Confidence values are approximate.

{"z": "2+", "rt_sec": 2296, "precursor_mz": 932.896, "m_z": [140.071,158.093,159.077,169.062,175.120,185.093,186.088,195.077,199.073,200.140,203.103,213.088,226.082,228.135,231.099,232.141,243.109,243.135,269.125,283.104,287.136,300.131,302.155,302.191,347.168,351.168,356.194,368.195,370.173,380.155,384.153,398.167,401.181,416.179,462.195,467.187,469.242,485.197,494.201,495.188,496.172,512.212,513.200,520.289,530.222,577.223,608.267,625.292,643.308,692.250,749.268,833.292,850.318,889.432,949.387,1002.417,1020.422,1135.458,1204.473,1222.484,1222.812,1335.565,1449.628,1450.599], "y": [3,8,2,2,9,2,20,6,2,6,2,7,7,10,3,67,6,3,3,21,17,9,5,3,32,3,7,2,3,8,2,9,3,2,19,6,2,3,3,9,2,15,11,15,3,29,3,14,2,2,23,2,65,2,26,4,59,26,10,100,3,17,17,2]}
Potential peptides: {"ETGQNISDAVTGDDDDGR": "99%"}
Modifications: none | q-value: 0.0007 | Protein match: AT3g15280/K7L4_8 (At3g15280, Q9LDN8) | Location: 94-111 | Protein's organism: Arabidopsis thaliana | Neutral mass: 1863.777 Da | Order not fixed by the main ion series: E1-T2, G3-Q4
Ion assignments: y1 at 175.120 | y2 at 232.141 | y3 at 347.168 | y4 at 462.195 | y5 at 577.223 | y6 at 692.250 | y7 at 749.268 | y8 at 850.318 | y9 at 949.387 | y10 at 1020.422 | y11 at 1135.458 | y12 at 1222.484 | y13 at 1335.565 | y14 at 1449.628 | b2 at 231.099 | b4 at 416.179 | b5 at 530.222 | b6 at 643.308 | y1-NH3 at 158.093 | y8-NH3 at 833.292 | y10-H2O at 1002.417 | y12-H2O at 1204.473 | b2-H2O at 213.088 | b4-H2O at 398.167 | b5-H2O at 512.212 | b5-NH3 at 513.200 | b6-H2O at 625.292 | a2 at 203.103 | TG internal at 159.077 | GQ internal at 186.088 | NI-CO internal at 200.140 | NI internal at 228.135 | QN internal at 243.109 | TGQ-H2O internal at 269.125 | TGQ internal at 287.136 | GQN internal at 300.131 | QNI internal at 356.194 | TGQN internal at 401.181

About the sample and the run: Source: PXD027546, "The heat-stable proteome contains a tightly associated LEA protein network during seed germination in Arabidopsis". In terms of species, the sample is from Arabidopsis thaliana. Proteins were subjected to digestion with trypsin. Instrument = Q Exactive HF; fragmentation = HCD.